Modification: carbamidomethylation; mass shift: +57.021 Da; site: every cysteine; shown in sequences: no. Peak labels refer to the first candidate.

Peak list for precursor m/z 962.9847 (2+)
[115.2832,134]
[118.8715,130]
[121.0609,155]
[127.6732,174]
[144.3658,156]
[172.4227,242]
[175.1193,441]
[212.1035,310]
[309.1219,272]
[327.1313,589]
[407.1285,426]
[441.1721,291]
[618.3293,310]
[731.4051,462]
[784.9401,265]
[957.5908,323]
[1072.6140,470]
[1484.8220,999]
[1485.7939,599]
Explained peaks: 175.1193 [y1] | 212.1035 [b2] | 309.1219 [b3-NH3] | 327.1313 [internal-PND] | 441.1721 [b4] | 618.3293 [y5] | 731.4051 [y6] | 957.5908 [y8] | 1072.6140 [y9] | 1484.8220 [y13]
Peptide: NPNDPDTVDIILQSLDR (0.90)
Modified residues: none | Molecular formula: C81H133N23O31 | Calculated mass: 1923.9538 Da | Bond coverage: 7 of 16 | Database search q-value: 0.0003 | Taxon: Homo sapiens | Precursor neutral mass: 1923.955 Da | Residues whose order the peaks leave open: N1-P2, N3-D4, P5-V8, Q13-D16

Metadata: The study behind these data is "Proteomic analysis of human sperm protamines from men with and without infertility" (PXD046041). Sampled organism(s): Homo sapiens. Sample details: material: sperm; extract: acid-extracted protamines, gel bands of protamine 1 and 2. Digestion enzyme: trypsin. Mass spectrometer: Orbitrap Fusion Lumos.